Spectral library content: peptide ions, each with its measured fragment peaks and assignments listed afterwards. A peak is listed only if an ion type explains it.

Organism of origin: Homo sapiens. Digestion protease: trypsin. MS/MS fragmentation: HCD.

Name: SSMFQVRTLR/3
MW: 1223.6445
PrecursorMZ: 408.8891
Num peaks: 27
120.081 78 F immonium
147.076 215 a2
157.061 15 b2-H2O
175.071 118 b2
175.119 117 y1
191.084 43 internal-SM-CO
201.070 15 internal-SM-H2O
219.080 16 internal-SM
251.121 62 internal-MF-CO
276.133 37 internal-FQ
279.115 12 internal-MF
288.101 26 b3-H2O
322.713 24 y5²⁺
377.738 14 y6-H2O²⁺
386.743 120 y6²⁺
389.251 28 y3
407.174 16 internal-MFQ
451.765 36 y7-NH3²⁺
460.277 805 y7²⁺
517.288 21 y8-NH3²⁺
525.798 999 y8²⁺
528.326 37 y4-NH3
560.307 70 y9-H2O²⁺
569.314 465 y9²⁺
627.393 61 y5-NH3
755.453 67 y6-NH3
902.517 56 y7-NH3
Confidence: 99%

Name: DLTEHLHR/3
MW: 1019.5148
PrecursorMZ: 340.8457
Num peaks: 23
110.072 76 H immonium
175.119 134 y1
201.124 796 a2
203.103 52 internal-TE-CO
213.135 22 y3²⁺
229.118 90 b2
231.098 35 internal-TE
251.149 21 internal-HL
281.664 305 y4²⁺
302.504 21 y7³⁺
312.178 118 y2
334.842 110 parent-H2O³⁺
337.181 65 y5-H2O²⁺
346.185 78 y5²⁺
368.158 62 internal-TEH
387.704 65 y6-H2O²⁺
396.709 999 y6²⁺
425.262 124 y3
444.245 15 y7-H2O²⁺
453.254 46 y7²⁺
481.239 26 internal-LTEH
562.322 140 y4
691.361 17 y5
Confidence: 99%

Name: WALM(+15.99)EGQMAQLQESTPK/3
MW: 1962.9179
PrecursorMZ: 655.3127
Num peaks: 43
159.092 128 W immonium
186.088 71 internal-GQ
200.103 155 internal-AQ
226.155 59 y2-H2O
230.129 141 a2
242.149 100 internal-QL
244.166 546 y2
258.125 299 b2
336.172 49 y6-H2O²⁺
345.176 50 y6²⁺
345.214 269 y3
371.208 178 b3
401.720 117 y7²⁺
432.245 164 y4
456.743 137 y8-H2O²⁺
465.751 66 y8²⁺
500.234 50 b4-H2O
501.267 66 y9²⁺
561.288 414 y5
566.784 49 y10²⁺
629.276 86 b5-H2O
647.293 59 b5
671.335 59 y6-H2O
672.323 154 y6-NH3
689.346 951 y6
797.361 73 y14²⁺
802.430 999 y7
814.354 205 b7-H2O
832.366 415 b7
853.914 73 y15²⁺
912.484 60 y8-H2O
913.465 182 y8-NH3
930.489 639 y8
945.391 76 b8-H2O
946.392 89 b8-H2O 13C
963.407 237 b8
984.500 84 y9-NH3
1001.525 400 y9
1017.428 50 b9-NH3
1034.453 126 b9
1132.561 98 y10
1145.483 62 b10-NH3
1162.496 183 b10
Confidence: 95%
Not ruled out: WALMEGQM(+15.99)AQLQESTPK - 5%